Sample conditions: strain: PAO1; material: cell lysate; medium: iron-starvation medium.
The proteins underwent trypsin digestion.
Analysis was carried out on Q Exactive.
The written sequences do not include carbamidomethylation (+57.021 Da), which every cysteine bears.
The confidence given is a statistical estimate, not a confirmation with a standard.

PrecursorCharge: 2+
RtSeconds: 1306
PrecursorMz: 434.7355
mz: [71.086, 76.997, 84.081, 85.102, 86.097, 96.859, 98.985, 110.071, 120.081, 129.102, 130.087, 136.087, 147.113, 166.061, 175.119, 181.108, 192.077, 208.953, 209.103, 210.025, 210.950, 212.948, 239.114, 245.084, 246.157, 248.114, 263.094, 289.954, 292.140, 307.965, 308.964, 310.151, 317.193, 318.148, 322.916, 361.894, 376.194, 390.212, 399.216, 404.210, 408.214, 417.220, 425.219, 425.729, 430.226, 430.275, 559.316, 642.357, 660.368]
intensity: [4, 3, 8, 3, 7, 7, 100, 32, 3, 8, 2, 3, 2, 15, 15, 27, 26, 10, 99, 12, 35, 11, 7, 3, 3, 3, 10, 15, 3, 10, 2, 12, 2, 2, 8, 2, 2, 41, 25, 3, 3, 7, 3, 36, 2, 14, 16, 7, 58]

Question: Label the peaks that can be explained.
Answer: 175.119 = y1 +R; 246.157 = y2 +A; 317.193 = y3 +A; 430.275 = y4 +L; 559.316 = y5 +E; 660.368 = y6 +T; 399.216 = y7++ +H; 209.103 = b2 +AH; 310.151 = b3 +T; 642.357 = y6-H2O; 390.212 = y7-H2O++; 292.140 = b3-H2O; 181.108 = a2; 425.729 = precursor-H2O++; 239.114 = HT internal; 86.097 = immonium L/I; 110.071 = immonium H

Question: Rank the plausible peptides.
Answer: AHTELAAR (almost certain)

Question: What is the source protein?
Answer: Quinone oxidoreductase (qor, P43903), residues 308 to 315.

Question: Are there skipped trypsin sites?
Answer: None present.

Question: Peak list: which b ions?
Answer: b2 and b3.